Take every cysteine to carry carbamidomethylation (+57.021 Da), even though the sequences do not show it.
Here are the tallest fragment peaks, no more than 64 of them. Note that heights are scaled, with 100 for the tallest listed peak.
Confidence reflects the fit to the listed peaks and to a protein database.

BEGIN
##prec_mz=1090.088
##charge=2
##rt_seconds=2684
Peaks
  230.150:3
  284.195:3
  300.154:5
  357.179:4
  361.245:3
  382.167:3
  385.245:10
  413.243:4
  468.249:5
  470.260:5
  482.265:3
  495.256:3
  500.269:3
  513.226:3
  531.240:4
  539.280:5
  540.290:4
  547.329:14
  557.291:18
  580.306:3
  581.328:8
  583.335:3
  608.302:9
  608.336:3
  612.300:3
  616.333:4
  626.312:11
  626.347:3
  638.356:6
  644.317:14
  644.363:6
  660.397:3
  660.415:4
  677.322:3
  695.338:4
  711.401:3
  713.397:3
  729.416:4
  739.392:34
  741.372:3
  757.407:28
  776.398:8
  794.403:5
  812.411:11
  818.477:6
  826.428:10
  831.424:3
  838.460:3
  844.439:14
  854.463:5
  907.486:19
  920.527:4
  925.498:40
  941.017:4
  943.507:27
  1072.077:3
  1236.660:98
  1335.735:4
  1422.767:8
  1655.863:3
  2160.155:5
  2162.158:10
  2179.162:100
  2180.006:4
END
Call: IADIGSSISVPGYTGTIWLTK
Confidence: almost certain, 99%
Other possibilities: none
Mods: none | Matched intensity: 73% | Bonds covered: 12 of 20 | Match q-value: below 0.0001 | Protein: TonB-dependent receptor (CCNA_03227, A0A0H3CB54) | Organism: Caulobacter vibrioides | Observed mass: 2178.161 Da | Stretches of unproven order: I1-D3, P11-T14, G15-T16, L19-K21
Peak assignments: 230.150: y2-H2O, 300.154: b3, 357.179: int(ADIG), 361.245: y3, 385.245: a4, 413.243: b4, 470.260: b5, 539.280: b6-H2O, 547.329: y4, 557.291: b6, 616.333: a7, 626.312: b7-H2O, 644.317: b7, 660.415: y5, 729.416: a8, 739.392: b8-H2O, 757.407: b8, 818.477: y7, 826.428: b9-H2O, 844.439: b9, 925.498: b10-H2O, 943.507: b10, 1236.660: y11, 1335.735: y12, 1422.767: y13, 2179.162: parent

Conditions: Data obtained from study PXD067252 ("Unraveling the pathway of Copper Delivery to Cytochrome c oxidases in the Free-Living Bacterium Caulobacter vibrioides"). Species sampled: Caulobacter vibrioides NA1000. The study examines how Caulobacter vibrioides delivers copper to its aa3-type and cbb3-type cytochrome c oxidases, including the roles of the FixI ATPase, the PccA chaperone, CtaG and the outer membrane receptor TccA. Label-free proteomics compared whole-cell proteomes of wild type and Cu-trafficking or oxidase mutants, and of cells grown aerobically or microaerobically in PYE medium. Digest: trypsin. The instrument was timsTOF Pro.